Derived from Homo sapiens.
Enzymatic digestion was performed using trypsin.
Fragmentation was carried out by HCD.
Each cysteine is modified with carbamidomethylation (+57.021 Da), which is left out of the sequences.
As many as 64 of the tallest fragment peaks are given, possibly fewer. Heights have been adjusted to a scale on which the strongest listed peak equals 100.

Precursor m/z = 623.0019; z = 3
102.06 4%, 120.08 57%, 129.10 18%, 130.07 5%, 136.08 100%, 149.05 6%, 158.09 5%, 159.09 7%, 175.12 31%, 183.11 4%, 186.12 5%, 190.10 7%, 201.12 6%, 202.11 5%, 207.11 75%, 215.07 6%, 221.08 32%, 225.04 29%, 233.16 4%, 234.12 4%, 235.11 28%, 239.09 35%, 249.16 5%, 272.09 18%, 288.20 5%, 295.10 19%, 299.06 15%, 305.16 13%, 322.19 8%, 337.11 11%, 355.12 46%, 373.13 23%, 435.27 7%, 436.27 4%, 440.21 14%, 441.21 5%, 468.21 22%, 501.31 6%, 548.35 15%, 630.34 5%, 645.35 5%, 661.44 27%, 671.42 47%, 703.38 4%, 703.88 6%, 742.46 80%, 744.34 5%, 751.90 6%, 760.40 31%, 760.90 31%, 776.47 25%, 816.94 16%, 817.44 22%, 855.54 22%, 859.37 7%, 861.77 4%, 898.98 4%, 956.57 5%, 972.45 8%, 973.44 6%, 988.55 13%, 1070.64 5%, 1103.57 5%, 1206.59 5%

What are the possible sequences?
{"AYINFRNPDDILLFR": 0.99}

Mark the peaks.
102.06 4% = unknown, 120.08 57% = imm F, 129.10 18% = unknown, 130.07 5% = unknown, 136.08 100% = imm Y, 149.05 6% = unknown, 158.09 5% = y(1)-NH3, 159.09 7% = unknown, 175.12 31% = y(1), 183.11 4% = unknown, 186.12 5% = unknown, 190.10 7% = unknown, 201.12 6% = unknown, 202.11 5% = unknown, 207.11 75% = a(2), 215.07 6% = unknown, 221.08 32% = unknown, 225.04 29% = unknown, 233.16 4% = unknown, 234.12 4% = unknown, 235.11 28% = b(2), 239.09 35% = unknown, 249.16 5% = unknown, 272.09 18% = unknown, 288.20 5% = unknown, 295.10 19% = unknown, 299.06 15% = unknown, 305.16 13% = y(2)-NH3, 322.19 8% = y(2), 337.11 11% = unknown, 355.12 46% = unknown, 373.13 23% = unknown, 435.27 7% = y(3), 436.27 4% = unknown, 440.21 14% = unknown, 441.21 5% = unknown, 468.21 22% = unknown, 501.31 6% = unknown, 548.35 15% = y(4), 630.34 5% = unknown, 645.35 5% = unknown, 661.44 27% = y(5), 671.42 47% = unknown, 703.38 4% = y(11)++, 703.88 6% = y(11)++ 13C, 742.46 80% = unknown, 744.34 5% = unknown, 751.90 6% = y(12)-NH3++, 760.40 31% = y(12)++, 760.90 31% = y(12)++ 13C, 776.47 25% = y(6), 816.94 16% = y(13)++, 817.44 22% = y(13)++ 13C, 855.54 22% = unknown, 859.37 7% = unknown, 861.77 4% = unknown, 898.98 4% = unknown, 956.57 5% = unknown, 972.45 8% = unknown, 973.44 6% = unknown, 988.55 13% = y(8), 1070.64 5% = unknown, 1103.57 5% = unknown, 1206.59 5% = unknown

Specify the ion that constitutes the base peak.
The ion at m/z 136.08 is imm Y, corresponding to the immonium ion of tyrosine.

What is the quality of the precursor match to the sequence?
Referenced to the computed m/z of 623.0002, the error is +2.7 ppm.

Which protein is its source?
Regulator of nonsense transcripts 3A (UPF3A, Q9H1J1), residues 114 to 128.